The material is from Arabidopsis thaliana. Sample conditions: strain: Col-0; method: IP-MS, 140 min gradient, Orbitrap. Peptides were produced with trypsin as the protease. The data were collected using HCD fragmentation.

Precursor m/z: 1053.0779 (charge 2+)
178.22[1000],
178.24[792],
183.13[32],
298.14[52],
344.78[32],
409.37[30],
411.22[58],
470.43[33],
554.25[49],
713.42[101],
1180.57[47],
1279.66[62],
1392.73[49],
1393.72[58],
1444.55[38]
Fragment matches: y7 713.42; b5 554.25; b11 1180.57; b12 +V 1279.66; b13 +L 1392.73; b13 13C 1393.72
Match: TSVHEAILDDVVLPAEIVGK (possible)